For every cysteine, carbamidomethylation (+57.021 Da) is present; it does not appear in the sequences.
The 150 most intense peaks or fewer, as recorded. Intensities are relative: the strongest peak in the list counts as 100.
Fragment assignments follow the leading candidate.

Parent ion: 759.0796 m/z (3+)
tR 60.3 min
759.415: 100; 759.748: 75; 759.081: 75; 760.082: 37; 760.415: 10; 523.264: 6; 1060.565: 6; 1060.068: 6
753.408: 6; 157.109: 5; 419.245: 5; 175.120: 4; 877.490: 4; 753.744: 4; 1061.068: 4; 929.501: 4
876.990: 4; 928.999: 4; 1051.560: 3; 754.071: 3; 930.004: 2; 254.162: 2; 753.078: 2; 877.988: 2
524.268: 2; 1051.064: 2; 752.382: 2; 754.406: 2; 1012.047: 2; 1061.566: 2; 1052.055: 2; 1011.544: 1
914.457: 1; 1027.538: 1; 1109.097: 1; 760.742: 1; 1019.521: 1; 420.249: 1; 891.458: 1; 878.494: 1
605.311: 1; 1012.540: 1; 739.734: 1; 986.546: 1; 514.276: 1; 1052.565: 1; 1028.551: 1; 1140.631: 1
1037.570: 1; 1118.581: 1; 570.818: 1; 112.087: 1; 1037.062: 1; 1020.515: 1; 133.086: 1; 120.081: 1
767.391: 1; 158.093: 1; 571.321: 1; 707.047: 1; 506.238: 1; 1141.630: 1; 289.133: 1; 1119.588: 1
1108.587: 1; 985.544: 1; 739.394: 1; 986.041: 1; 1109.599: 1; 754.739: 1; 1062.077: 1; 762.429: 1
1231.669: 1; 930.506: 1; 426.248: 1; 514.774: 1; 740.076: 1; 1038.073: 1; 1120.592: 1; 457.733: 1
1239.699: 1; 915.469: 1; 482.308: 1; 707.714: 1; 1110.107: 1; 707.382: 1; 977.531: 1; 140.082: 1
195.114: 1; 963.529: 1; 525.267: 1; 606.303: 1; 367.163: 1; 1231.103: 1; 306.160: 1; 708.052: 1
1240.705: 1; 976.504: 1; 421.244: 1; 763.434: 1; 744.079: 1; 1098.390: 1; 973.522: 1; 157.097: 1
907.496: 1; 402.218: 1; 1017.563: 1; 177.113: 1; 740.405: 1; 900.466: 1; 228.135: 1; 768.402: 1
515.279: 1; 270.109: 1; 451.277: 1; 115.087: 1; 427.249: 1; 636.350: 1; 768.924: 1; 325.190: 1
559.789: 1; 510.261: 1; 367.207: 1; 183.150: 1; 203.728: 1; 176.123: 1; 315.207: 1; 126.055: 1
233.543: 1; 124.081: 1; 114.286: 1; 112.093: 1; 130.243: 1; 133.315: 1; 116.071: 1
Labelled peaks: y1 175.120; y2 306.160; y3 419.245; y5 605.311; y6 752.382; y14++ 876.990; y17++ 1011.544; y18++ 1060.068; y18+++ 707.047; b2 254.162; b5 523.264; b6 636.350; b7 767.391; b8 914.457; b8++ 457.733; b9 1027.538; b9++ 514.276; b10 1140.631; b10++ 570.818; b11 1239.699; b13++ 762.429; b16++ 928.999; b17++ 985.544; b18++ 1051.064; y1-H2O 157.109; y1-NH3 158.093; y2-NH3 289.133; y3-NH3 402.218; y7-NH3 891.458; y8-NH3 1019.521; y8-NH3++ 510.261; y9-NH3 1118.581; y9-NH3++ 559.789; y10-NH3 1231.669; b5-NH3 506.238; a7 739.394; precursor-H2O+++ 753.078; precursor-NH3+++ 753.408; precursor+++ 759.081; internal PP 195.114; internal VQ 228.135; internal PGD 270.109; internal PPGD 367.163; Imm-R-NH3 112.087; Imm-F 120.081; y1 M+1 176.123; y3 M+1 420.249; b9++ M+1 514.774; b9++ M+2 515.279; b5 M+1 524.268; b5 M+2 525.267; b10++ M+1 571.321; y18+++ M+1 707.382; y18+++ M+2 707.714; y18+++ M+3 708.052; precursor-NH3+++ M+1 753.744; precursor+++ M+1 759.415; precursor+++ M+2 759.748; precursor+++ M+3 760.082; y14++ M+1 877.490; y14++ M+2 877.988; y14++ M+3 878.494; b16++ M+1 929.501; b16++ M+2 930.004; b16++ M+3 930.506; b17++ M+1 986.041; b17++ M+2 986.546; y17++ M+1 1012.047; y17++ M+2 1012.540; b18++ M+1 1051.560; b18++ M+2 1052.055; b18++ M+3 1052.565; y18++ M+1 1060.565; y18++ M+2 1061.068; y18++ M+3 1061.566; y9-NH3 M+1 1119.588; y9-NH3 M+2 1120.592; b10 M+1 1141.630; b11 M+1 1240.705
Leading candidate: RPPGDIMFLLVQRFGELMR
How sure: 99%
Also possible: none close
Modified residues: none
Mass error: +1.8 ppm
Organism: Homo sapiens
Stretches of unproven order: P3-D5, Q12-R13, G15-E16

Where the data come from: The material is from Homo sapiens. The digest was prepared with trypsin. Precursors were fragmented using HCD.